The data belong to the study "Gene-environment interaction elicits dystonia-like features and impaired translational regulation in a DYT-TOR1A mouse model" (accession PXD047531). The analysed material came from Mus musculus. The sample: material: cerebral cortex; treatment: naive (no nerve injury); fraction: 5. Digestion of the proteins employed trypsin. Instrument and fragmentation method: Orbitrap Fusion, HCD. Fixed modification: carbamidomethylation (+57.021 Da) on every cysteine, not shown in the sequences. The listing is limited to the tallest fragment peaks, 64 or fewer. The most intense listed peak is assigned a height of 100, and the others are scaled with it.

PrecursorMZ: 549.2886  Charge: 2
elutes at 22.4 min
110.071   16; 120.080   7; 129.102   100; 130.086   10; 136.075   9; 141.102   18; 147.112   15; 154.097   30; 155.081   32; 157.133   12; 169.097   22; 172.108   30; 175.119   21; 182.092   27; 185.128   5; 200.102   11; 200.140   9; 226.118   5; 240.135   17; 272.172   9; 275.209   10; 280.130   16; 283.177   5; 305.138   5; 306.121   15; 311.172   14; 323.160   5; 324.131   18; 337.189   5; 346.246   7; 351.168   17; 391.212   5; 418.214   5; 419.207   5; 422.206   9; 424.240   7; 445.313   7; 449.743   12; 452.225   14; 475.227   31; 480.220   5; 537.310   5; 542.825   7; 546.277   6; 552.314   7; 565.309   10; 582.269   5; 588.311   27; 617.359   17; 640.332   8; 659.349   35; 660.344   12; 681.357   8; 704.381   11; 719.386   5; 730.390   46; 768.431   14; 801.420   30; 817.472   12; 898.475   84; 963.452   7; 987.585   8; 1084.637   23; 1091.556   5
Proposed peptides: {"QAPAAALGQDR": "confident"}
Monoisotopic mass: 1096.5625 Da; Intensity explained: 42%; Cleavages seen: 7 of 10; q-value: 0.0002; Source protein: Emerin (Emd, O08579); Precursor neutral mass: 1096.563 Da; Residues the ladder does not order: Q1-A2, G8-D10
Assignments:
| m/z | ion |
|---|---|
| 175.119 | y_1 |
| 475.227 | y_4 |
| 588.311 | y_5 |
| 659.349 | y_6 |
| 730.390 | y_7 |
| 801.420 | y_8 |
| 898.475 | y_9 |
| 449.743 | y_9^2 |
| 200.102 | b_2 |
| 182.092 | b_2-H2O |
| 280.130 | b_3-NH3 |
| 351.168 | b_4-NH3 |
| 422.206 | b_5-NH3 |
| 172.108 | a_2 |
| 240.135 | APA internal |
| 311.172 | APAA internal |